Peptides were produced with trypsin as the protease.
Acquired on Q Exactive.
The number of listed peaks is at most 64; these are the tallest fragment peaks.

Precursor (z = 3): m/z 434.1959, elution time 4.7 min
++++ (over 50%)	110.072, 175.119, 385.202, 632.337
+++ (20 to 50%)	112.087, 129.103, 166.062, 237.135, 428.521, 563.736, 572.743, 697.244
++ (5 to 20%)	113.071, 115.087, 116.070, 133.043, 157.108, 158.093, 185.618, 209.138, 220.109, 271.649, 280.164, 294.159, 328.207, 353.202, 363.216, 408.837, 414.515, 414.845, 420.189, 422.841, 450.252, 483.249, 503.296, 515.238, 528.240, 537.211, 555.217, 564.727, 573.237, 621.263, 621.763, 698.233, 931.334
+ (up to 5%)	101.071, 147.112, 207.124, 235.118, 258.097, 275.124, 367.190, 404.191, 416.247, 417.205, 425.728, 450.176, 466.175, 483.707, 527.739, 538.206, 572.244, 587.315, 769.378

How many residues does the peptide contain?
The peptide is 10 residues long.

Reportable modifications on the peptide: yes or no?
The answer is yes: carbamidomethylation on C6 and carbamidomethylation on C8.

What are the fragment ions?
imm. H 110.072, imm. R-NH3 112.087, imm. C(cam) 133.043, y1-H2O 157.108, y1-NH3 158.093, y1 175.119, b3++ 185.618, internal PH-CO 207.124, internal PH 235.118, b5-NH3++ 294.159, b3-NH3 353.202, b7-H2O++ 417.205, prec-NH3+++ 428.521, y3 450.176, b4-NH3 450.252, y7++ 466.175, y4 537.211, b9-NH3++ 555.217, b9++ 563.736, y9++ 572.743, b5-NH3 587.315, y5 697.244, y7 931.334

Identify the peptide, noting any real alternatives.
1) RGRPHC(cam)SC(cam)DR: 0.99

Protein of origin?
Agrin (Agrn, A2ASQ1), residues 304 to 313.

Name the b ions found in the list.
b3 and b9.

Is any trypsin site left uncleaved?
1; cleavage was missed after R1.

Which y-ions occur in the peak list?
y1, y3, y4, y5, y7 and y9.